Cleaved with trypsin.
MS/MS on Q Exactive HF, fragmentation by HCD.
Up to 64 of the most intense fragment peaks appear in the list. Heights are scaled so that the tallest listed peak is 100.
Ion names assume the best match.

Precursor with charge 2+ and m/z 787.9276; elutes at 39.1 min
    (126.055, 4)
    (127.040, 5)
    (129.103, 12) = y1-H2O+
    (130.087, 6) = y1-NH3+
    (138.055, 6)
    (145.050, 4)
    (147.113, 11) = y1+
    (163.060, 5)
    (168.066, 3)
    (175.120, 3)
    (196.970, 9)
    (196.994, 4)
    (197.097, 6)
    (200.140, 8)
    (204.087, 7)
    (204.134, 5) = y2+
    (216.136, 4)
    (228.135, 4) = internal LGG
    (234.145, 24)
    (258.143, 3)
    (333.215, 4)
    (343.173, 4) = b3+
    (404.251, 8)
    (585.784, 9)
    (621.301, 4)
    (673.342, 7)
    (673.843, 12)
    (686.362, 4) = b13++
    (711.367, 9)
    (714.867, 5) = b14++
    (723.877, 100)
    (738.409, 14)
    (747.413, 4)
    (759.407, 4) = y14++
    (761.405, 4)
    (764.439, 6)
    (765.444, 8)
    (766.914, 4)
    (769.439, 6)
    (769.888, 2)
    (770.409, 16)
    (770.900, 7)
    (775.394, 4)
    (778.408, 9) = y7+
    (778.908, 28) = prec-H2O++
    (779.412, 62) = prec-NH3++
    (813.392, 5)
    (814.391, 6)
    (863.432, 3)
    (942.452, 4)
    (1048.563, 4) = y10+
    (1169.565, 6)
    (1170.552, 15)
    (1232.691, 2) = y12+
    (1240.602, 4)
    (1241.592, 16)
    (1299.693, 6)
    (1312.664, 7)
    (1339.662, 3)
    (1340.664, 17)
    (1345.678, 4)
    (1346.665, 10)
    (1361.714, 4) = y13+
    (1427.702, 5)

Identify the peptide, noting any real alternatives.
#1 GREALGGRELGFQGK, 0.99

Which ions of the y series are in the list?
y1, y2, y7, y10, y12, y13 and y14.

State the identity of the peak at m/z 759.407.
m/z 759.407 is labelled y14++, which refers to the last 14 residues (REALGGRELGFQGK), charge 2+.